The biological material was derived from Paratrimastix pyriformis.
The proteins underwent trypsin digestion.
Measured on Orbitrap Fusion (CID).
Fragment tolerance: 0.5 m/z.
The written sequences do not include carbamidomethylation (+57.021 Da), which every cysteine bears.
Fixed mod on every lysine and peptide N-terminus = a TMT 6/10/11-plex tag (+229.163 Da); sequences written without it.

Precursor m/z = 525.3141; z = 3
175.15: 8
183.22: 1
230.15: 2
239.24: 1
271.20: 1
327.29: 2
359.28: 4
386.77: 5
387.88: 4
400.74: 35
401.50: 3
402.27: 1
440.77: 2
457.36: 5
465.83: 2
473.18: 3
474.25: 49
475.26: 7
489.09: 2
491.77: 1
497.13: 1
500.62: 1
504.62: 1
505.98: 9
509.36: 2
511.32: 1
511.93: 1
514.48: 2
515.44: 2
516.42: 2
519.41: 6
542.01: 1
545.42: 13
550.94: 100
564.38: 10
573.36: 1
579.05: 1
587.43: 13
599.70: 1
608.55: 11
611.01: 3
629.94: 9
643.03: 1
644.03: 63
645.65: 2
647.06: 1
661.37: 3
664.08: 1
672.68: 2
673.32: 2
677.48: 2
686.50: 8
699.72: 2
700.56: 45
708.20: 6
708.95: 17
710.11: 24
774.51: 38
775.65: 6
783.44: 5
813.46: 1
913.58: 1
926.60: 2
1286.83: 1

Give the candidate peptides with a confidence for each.
EDAVRPIYLIR, high, 99%

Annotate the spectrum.
y9 2+ = 550.94, b9 2+ = 644.03, b2 = 474.25, b10 2+ = 700.56, y6 = 774.51, b5 2+ = 400.74, b8 2+ = 587.43, b3 = 545.42, y10 2+ = 608.55, y4 = 564.38, b7 2+ = 505.98, y1 = 175.15, b2 isotope = 475.26, precursor-H2O 3+ = 519.41, y6 isotope = 775.65, b5-NH3 = 783.44, b1 = 359.28, y8 2+ = 515.44, y5 = 677.48